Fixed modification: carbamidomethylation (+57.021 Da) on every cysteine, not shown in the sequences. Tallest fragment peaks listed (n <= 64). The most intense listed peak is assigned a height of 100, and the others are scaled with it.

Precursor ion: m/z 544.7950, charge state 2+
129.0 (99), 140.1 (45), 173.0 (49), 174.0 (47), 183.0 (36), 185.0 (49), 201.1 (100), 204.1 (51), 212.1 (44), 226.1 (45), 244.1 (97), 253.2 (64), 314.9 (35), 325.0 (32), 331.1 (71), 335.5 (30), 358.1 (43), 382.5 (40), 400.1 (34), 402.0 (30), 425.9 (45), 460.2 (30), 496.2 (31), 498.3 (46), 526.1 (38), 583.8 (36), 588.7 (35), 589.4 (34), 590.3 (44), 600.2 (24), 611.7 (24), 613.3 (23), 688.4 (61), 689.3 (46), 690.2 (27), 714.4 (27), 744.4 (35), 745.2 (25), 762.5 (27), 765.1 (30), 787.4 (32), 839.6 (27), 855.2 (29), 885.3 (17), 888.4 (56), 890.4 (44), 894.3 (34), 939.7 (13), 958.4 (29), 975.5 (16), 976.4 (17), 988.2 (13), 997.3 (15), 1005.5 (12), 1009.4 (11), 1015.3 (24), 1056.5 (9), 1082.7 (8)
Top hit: LSTVVEESPK
Match confidence: 99%
Share of listed intensity explained: 35% | Cleavages seen: 8 of 9 | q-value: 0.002 | Organism: Danio rerio
Peak identities: y1-H2O+ = 129.0 | a2+ = 173.0 | b2-H2O+ = 183.0 | b2+ = 201.1 | y2-H2O+ = 226.1 | y2+ = 244.1 | y3+ = 331.1 | y4+ = 460.2 | y5+ = 589.4 | y6+ = 688.4 | y7+ = 787.4 | y8+ = 888.4 | y9-NH3+ = 958.4 | y9+ = 975.5

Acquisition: Material from Danio rerio was analysed. Enzyme: trypsin. Peptides were fragmented with HCD and the spectra were recorded on LTQ Orbitrap. Low-resolution MS/MS; allow 0.5 m/z on fragment masses.